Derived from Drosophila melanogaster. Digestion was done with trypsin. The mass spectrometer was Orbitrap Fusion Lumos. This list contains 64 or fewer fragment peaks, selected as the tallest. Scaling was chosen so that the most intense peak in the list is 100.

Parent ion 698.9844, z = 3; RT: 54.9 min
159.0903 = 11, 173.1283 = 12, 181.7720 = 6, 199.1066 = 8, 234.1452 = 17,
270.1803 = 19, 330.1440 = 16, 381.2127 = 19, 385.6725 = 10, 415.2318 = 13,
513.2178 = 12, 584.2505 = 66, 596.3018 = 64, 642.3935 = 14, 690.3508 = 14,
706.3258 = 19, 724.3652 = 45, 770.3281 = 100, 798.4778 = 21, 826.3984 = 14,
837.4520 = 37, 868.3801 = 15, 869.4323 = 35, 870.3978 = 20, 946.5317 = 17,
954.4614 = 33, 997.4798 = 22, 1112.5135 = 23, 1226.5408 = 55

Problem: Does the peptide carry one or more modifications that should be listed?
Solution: Yes. Modification(s): oxidation on M3 and carbamidomethylation on C10.

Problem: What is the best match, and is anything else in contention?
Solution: HDM[Oxidation]LAWVNDC[Carbamidomethyl]LQSQFSK (confidence 0.99)

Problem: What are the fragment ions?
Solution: 159.0903 immonium W, 234.1452 y2, 381.2127 y3, 385.6725 b6++, 513.2178 b4, 584.2505 b5, 596.3018 y5, 724.3652 y6, 770.3281 b6, 837.4520 y7, 997.4798 y8, 1112.5135 y9, 1226.5408 y10

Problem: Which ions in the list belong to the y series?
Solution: y2, y3, y5, y6, y7, y8, y9 and y10.

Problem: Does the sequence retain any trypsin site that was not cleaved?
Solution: None.

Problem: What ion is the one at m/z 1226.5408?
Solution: m/z 1226.5408, ion y10, the last 10 residues (NDCLQSQFSK), charge 1+.